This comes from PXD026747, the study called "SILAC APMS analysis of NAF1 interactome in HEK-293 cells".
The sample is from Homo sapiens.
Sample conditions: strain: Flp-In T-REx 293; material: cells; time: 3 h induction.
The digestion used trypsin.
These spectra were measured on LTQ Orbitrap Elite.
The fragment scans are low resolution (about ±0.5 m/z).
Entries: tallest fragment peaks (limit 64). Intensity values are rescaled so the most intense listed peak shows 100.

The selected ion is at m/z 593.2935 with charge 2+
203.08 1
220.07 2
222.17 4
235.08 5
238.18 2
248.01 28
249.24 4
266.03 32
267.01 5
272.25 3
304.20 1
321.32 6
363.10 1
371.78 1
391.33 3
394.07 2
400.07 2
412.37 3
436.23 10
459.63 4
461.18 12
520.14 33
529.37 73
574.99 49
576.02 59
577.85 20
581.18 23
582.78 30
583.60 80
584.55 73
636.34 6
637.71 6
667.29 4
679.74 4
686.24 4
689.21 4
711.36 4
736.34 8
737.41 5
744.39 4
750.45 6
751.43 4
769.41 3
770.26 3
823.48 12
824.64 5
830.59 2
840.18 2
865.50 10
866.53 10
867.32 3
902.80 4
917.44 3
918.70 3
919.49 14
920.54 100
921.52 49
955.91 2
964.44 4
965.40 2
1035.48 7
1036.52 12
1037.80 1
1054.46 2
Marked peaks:
y2 +AK[+4.0251]	222.17
y3 +V	321.32
y4 +D	436.23
y8	736.34
y9 +S	823.48
y9²⁺	412.37
y10 +P	920.54
y10²⁺	461.18
y11²⁺ +H	529.37
b3 +GAH	266.03
b9	750.45
b10 +D	865.50
b11 +V	964.44
b12 +A	1035.48
b3-H2O	248.01
b9+i	751.43
y9+i	824.64
y10+i	921.52
b11+i	965.40
Proposed sequence: GAHPSGGADDVAK[+4.0251] - 0.99
Elemental formula: C48H72[2H]4N16O19
Monoisotopic mass: 1184.5724 Da
Matched intensity: 42%
Organism: Homo sapiens